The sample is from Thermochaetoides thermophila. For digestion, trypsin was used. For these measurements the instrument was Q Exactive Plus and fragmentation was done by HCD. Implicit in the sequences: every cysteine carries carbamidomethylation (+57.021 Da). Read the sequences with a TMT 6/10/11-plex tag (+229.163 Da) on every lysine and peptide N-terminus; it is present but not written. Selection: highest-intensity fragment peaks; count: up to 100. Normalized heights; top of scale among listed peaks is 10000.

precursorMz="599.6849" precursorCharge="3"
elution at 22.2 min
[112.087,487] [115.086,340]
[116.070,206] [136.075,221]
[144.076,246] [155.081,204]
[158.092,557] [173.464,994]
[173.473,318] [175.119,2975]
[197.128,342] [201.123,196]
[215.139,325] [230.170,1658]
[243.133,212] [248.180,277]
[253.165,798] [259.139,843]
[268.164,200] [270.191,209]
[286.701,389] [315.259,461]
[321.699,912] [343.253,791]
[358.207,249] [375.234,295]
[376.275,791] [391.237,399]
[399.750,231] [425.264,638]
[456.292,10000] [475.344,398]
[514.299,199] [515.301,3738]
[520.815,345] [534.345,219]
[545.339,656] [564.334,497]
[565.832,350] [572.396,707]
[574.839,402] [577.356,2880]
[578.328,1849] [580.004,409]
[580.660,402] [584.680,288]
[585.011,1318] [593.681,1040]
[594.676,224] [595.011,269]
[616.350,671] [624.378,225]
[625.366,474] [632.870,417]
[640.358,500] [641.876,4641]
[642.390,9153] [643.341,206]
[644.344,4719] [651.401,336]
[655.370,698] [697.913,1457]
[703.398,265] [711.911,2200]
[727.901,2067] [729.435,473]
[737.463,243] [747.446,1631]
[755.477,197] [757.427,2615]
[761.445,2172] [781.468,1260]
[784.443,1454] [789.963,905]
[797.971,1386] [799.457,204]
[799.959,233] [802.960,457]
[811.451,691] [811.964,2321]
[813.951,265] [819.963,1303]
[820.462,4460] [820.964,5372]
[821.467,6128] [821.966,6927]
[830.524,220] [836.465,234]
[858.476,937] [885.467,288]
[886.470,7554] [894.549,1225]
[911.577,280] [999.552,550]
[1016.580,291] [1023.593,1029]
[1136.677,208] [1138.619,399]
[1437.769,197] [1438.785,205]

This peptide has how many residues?
A total of 14 residues.

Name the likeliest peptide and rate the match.
LGDEIEIRPGIVTR
Chance of being right: 99%

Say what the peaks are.
456.29 → y8²⁺
642.39 → y6
886.47 → b6
644.34 → b4
641.88 → y11²⁺
515.30 → b3
175.12 → y1
577.36 → y10²⁺
757.43 → b5
811.96 → b13²⁺
711.91 → b11²⁺
761.45 → b12²⁺
727.90 → y13²⁺
578.33 → b8²⁺
230.17 → whole tag
781.47 → y7-NH3
894.55 → y8-NH3
593.68 → precursor-H2O³⁺
1023.59 → y9-NH3
858.48 → a6
321.70 → y6²⁺
259.14 → y2-NH3
343.25 → b1
655.37 → b10²⁺
616.35 → a4
545.34 → y5
158.09 → y1-NH3
999.55 → b7
112.09 → imm R-NH3
625.37 → y6-NH3
729.44 → a5
315.26 → a1
802.96 → b13-H2O²⁺
632.87 → y11-H2O²⁺
391.24 → y7-NH3²⁺
1138.62 → b8-NH3
520.82 → y9²⁺
215.14 → int EI-CO
375.23 → y3
911.58 → y8
703.40 → b11-NH3²⁺
358.21 → y3-NH3
399.75 → y7²⁺
624.38 → y6-H2O
243.13 → int EI
270.19 → int IR
1136.68 → y10-NH3
155.08 → int PG
268.16 → int PGI
1437.77 → y13-NH3
201.12 → int VT